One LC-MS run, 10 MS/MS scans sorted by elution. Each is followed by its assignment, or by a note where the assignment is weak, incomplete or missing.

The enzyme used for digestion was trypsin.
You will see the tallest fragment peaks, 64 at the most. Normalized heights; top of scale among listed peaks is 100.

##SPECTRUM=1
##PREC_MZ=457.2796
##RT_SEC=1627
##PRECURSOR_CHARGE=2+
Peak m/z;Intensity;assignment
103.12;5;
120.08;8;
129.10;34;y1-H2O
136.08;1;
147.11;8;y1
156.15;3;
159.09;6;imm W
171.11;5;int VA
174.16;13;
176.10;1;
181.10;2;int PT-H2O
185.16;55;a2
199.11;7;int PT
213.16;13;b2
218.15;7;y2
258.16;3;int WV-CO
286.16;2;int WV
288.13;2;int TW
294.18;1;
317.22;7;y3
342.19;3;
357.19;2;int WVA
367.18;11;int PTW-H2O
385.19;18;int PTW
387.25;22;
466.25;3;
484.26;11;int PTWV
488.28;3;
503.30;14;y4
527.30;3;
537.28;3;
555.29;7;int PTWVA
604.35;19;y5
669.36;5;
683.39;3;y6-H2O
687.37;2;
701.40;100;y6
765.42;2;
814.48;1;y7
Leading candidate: VLPTWVAK
Est. probability: 0.99
Calculated monoisotopic mass: 912.5433 Da | Explained intensity: 81% | Cleavages seen: 7 of 7 | Residues the ladder does not order: none

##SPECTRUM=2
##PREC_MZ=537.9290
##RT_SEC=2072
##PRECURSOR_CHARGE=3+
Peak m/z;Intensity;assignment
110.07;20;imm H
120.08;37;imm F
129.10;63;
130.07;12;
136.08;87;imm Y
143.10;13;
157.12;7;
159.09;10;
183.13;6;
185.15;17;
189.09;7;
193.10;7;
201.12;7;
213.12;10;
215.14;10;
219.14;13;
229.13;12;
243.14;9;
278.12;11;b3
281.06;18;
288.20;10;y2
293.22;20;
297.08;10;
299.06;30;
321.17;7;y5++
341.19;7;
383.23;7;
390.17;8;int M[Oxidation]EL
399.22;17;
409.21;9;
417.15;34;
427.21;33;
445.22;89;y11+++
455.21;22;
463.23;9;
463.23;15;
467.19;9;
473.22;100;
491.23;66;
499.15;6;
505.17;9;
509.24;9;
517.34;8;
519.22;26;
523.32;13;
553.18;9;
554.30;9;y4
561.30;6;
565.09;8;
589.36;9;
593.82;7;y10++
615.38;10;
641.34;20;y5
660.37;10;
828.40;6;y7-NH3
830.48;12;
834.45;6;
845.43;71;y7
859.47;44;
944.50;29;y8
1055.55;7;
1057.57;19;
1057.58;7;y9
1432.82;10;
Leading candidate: GGYM[Oxidation]ELVGFSHEIR as its M+1 isotope
Est. probability: 0.99
Calculated monoisotopic mass: 1609.7559 Da | Explained intensity: 33% | Cleavages seen: 8 of 13 | Residues the ladder does not order: G1-Y3, G8-F9, H11-E12, I13-R14

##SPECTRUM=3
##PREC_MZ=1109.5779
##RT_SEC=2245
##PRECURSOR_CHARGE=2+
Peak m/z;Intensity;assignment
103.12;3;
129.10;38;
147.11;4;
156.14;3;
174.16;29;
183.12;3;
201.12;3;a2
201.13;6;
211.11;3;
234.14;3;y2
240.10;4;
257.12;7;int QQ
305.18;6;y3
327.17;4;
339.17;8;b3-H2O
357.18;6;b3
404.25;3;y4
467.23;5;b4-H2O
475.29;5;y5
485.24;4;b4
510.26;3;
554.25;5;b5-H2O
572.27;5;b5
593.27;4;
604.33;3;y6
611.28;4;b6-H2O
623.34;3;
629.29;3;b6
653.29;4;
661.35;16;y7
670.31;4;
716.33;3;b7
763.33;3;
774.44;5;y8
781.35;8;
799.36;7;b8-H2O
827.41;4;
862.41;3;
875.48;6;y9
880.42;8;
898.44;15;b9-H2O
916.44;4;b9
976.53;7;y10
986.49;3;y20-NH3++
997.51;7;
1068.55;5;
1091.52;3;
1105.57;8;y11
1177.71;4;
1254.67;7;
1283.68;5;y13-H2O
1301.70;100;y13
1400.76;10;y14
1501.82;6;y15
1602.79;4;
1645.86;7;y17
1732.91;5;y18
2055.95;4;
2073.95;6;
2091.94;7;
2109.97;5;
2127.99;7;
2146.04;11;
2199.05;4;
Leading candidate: EVQQSGSTVPVETTIGEAVASK as its M+1 isotope
Est. probability: 0.90
Calculated monoisotopic mass: 2216.1172 Da | Explained intensity: 56% | Cleavages seen: 17 of 21 | Residues the ladder does not order: E1-Q3, P10-V11, S21-K22

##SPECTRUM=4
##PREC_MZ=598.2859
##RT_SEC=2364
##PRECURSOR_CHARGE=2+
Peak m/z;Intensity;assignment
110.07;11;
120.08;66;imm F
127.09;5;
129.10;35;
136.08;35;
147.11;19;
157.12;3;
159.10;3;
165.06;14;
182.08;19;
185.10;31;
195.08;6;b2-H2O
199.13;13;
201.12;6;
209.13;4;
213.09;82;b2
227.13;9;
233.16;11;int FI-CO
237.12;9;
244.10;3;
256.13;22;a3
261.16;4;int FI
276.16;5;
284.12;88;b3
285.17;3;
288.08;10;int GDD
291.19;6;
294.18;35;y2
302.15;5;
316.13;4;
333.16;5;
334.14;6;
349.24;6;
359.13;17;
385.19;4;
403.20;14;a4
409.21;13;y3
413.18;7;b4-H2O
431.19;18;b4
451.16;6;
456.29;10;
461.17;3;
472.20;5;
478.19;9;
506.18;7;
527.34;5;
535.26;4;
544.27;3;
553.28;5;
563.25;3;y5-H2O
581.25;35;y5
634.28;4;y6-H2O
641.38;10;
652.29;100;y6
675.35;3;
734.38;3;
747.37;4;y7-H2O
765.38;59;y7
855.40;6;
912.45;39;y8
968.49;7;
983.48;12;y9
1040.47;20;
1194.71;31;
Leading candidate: [Delta:H(2)C(2)]-EGAFIAGDDFK
Est. probability: 0.90
Calculated monoisotopic mass: 1194.5557 Da | Explained intensity: 60% | Cleavages seen: 7 of 10 | Residues the ladder does not order: E1-G2, G7-D8, F10-K11

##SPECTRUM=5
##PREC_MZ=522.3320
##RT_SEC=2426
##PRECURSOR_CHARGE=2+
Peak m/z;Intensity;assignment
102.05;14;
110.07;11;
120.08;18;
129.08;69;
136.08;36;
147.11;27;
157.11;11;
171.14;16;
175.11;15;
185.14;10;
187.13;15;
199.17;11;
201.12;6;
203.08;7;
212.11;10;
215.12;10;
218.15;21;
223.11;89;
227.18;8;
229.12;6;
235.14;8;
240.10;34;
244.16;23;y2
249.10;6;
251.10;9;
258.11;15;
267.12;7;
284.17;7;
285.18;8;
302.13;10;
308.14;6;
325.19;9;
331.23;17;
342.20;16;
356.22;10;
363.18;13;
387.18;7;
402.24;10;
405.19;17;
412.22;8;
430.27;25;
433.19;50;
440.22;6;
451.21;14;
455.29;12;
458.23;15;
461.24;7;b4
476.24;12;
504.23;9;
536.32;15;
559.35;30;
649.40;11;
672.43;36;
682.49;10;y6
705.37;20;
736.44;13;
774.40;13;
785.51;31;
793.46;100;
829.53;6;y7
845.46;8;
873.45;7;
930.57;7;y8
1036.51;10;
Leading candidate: ITM[Oxidation]VLILPK
Est. probability: 0.60

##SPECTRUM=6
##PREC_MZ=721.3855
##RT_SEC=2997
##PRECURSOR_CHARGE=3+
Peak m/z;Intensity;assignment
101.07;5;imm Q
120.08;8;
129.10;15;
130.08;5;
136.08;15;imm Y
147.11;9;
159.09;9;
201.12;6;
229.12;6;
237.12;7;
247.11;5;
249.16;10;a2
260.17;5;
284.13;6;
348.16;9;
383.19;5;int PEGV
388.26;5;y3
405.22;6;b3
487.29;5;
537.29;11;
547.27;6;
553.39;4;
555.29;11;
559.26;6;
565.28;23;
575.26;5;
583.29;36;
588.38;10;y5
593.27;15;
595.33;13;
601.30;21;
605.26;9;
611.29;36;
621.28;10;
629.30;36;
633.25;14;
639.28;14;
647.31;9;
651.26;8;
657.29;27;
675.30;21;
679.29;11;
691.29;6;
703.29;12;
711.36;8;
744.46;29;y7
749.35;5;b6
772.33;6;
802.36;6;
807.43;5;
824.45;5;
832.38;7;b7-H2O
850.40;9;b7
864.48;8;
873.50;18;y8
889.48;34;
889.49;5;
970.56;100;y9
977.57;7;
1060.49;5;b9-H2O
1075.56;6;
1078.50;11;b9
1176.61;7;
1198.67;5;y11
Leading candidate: YIQTDQTLDIPEGVTVQIK as its M+1 isotope
Est. probability: 0.99
Calculated monoisotopic mass: 2160.1314 Da | Explained intensity: 31% | Cleavages seen: 10 of 18 | Residues the ladder does not order: Y1-Q3, T4-Q6, G13-V14, T15-V16, Q17-K19

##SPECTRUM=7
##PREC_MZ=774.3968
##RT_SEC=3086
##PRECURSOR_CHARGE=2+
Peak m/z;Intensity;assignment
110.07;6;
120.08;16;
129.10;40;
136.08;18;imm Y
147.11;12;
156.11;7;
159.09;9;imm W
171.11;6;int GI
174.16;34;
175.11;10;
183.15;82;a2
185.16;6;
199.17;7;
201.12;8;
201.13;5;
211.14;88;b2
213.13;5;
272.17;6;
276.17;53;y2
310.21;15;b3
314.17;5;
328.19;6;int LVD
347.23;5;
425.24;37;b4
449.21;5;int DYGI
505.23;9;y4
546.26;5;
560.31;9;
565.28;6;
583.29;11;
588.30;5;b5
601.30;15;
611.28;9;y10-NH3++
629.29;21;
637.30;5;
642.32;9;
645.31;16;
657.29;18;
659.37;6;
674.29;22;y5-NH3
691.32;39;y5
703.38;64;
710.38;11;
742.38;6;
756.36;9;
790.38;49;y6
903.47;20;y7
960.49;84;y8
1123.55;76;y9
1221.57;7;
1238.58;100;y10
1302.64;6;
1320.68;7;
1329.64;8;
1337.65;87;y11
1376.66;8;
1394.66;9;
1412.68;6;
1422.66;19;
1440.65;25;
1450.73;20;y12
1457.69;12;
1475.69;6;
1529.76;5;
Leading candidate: PLVDYGIVWNDTR
Est. probability: 0.99
Calculated monoisotopic mass: 1546.7780 Da | Explained intensity: 63% | Cleavages seen: 10 of 12 | Residues the ladder does not order: N10-D11, T12-R13

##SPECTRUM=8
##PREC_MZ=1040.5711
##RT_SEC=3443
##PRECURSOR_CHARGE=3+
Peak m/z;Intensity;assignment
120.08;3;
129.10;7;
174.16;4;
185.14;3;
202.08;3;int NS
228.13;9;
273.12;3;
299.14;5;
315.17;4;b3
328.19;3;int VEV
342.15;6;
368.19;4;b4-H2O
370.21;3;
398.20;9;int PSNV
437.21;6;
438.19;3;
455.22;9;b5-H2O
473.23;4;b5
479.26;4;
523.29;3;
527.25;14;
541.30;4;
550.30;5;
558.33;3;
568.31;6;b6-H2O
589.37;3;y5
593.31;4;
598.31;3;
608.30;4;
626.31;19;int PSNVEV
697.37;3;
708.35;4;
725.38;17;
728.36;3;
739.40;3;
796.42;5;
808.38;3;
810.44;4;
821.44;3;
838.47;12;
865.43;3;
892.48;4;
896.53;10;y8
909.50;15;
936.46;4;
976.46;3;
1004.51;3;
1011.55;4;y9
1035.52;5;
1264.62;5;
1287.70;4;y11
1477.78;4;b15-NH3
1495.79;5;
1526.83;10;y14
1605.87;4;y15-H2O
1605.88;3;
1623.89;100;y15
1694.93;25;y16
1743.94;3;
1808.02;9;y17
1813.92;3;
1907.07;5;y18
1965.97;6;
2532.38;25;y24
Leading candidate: LNSASIPSNVEVVIAPPAAYLDHAVSLNKK as its M+2 isotope
Est. probability: 0.90
Calculated monoisotopic mass: 3116.6870 Da | Explained intensity: 55% | Cleavages seen: 12 of 29 | Residues the ladder does not order: L1-S3, A4-S5, P7-V12, P17-A19, Y20-L21, H23-V25, S26-K30

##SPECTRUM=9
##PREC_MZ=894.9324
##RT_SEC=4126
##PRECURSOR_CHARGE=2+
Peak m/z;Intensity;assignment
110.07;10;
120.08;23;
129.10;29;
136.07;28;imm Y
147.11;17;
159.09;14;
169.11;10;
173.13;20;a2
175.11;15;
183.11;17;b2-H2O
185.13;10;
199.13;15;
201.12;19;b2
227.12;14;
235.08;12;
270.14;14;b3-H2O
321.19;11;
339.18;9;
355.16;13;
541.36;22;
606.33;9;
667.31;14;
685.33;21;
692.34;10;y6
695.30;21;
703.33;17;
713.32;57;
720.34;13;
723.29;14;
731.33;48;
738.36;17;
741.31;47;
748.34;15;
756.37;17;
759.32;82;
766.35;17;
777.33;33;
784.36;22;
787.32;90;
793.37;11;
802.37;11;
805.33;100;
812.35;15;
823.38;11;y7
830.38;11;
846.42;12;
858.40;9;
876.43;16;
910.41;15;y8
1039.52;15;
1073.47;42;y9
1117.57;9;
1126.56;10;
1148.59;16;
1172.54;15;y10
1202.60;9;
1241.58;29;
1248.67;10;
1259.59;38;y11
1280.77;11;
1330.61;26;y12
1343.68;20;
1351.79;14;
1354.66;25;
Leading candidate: LSSGLASVYSMASDMIR as its M+1 isotope
Est. probability: 0.90
Calculated monoisotopic mass: 1786.8594 Da | Explained intensity: 18% | Cleavages seen: 8 of 16 | Residues the ladder does not order: L1-S2, S3-L5, A12-R17

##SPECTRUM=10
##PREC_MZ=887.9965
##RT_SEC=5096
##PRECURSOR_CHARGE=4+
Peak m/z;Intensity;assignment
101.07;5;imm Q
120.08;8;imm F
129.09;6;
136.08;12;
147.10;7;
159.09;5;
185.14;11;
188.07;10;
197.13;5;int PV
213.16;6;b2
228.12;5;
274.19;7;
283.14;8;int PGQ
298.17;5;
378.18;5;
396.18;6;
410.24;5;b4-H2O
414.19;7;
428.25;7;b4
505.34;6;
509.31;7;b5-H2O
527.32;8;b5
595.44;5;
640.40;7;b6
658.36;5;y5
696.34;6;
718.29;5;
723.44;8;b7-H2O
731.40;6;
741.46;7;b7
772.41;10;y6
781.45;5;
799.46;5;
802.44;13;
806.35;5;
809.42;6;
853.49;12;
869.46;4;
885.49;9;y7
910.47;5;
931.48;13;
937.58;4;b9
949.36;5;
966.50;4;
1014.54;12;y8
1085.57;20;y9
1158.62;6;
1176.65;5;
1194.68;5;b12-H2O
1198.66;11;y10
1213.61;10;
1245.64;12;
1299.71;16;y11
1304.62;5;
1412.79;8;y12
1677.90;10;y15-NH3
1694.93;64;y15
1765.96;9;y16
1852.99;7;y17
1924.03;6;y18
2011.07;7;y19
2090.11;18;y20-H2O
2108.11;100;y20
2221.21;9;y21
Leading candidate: VLNTVLTPVTSSLLPSASAPGQLTLAEINNLFHK as its M+3 isotope
Est. probability: 0.99
Calculated monoisotopic mass: 3544.9505 Da | Explained intensity: 64% | Cleavages seen: 21 of 33 | Residues the ladder does not order: V1-L2, N3-T4, P8-V9, T10-L13, P20-Q22, N30-K34